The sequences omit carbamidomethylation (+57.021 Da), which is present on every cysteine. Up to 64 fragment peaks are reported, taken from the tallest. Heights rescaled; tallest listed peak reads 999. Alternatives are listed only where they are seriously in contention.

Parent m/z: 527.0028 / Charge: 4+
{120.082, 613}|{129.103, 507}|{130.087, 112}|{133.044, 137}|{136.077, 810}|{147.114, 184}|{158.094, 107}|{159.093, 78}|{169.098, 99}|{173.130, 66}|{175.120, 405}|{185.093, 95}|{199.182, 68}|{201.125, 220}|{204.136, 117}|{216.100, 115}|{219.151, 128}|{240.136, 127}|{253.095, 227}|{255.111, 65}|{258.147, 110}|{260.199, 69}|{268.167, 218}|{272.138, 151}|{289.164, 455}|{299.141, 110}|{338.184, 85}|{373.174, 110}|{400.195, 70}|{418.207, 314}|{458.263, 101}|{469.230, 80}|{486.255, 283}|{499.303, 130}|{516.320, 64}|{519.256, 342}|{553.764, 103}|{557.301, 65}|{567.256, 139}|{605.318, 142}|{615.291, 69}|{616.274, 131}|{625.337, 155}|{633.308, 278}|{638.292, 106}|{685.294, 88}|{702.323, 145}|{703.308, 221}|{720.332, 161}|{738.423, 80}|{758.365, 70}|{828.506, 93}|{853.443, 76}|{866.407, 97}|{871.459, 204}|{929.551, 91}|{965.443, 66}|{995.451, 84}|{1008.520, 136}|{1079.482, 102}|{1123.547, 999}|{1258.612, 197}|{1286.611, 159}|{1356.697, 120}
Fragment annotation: {"b11": 1123.55, "immonium Y": 136.08, "y2": 289.16, "y1": 175.12, "y4": 519.26, "y3": 418.21, "b4": 486.26, "int. HD": 253.10, "y6-17": 703.31, "int. SL": 201.13, "b9": 871.46, "a12": 1258.61, "y6": 720.33, "b12": 1286.61, "y2-17": 272.14, "y6-18": 702.32, "b10": 1008.52, "y5-17": 616.27, "b2-18": 240.14, "int. NT": 216.10, "b3": 373.17, "b2": 258.15, "y1-17": 158.09, "b11-17^2+": 553.76, "y9-18": 1079.48, "a4": 458.26, "int. SLH": 338.18, "b4-17": 469.23, "b9-18": 853.44, "y3-18": 400.20, "y5-18": 615.29, "y8-17": 965.44, "int. SL-28": 173.13, "b5": 557.30}
Best candidate: KEDLAGGSLHDYVSNTENR - confident, 99%
Modified residues: none
Monoisotopic mass: 2103.9821 Da
Intensity explained: 62%
Backbone bonds with an ion: 13 of 18
Protein's organism: Homo sapiens
Order not shown by the fragments: K1-E2, G6-L9, S14-N15

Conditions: Sample organism: Homo sapiens. The sample: strain: Jurkat clone E6-1; material: cells; medium: RPMI-1640 with 10% FBS. For digestion, trypsin was used. Spectrometer: Q Exactive. The peak lists were processed by MaxQuant, which moves fragments of known charge to their 1+ m/z.